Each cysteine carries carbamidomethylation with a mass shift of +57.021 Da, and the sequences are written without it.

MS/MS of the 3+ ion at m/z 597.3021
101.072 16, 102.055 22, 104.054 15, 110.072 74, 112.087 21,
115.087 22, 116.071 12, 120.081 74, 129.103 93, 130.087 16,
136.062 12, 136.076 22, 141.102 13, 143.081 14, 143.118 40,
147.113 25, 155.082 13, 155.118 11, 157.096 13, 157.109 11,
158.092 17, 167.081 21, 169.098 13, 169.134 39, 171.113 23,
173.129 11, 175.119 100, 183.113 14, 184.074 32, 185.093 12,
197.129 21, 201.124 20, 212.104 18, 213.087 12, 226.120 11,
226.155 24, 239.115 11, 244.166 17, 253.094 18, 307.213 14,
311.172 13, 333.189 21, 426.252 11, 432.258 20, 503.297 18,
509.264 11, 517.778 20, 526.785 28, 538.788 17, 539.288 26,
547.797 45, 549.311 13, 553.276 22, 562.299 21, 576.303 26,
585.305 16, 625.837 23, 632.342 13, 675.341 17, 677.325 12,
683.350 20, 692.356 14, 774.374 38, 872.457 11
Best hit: GILGVAT[+79.9663]PNLPDTTGQR (90%)
Mods: phosphorylation on T7
Calculated mass: 1788.8771 Da
Mass error: +4.1 ppm
Share of listed intensity explained: 20%
Bond coverage: 5 of 16
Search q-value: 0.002
Peak labels:
y1 175.12
a2 143.12
y7 774.37
b2 171.11
y5 562.30
imm R-NH3 112.09
y1-NH3 158.09
imm Q 101.07
y6 677.33
y1-H2O 157.11

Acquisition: Sample: Neurospora crassa. The proteins were cleaved with trypsin. Instrument used: Q Exactive.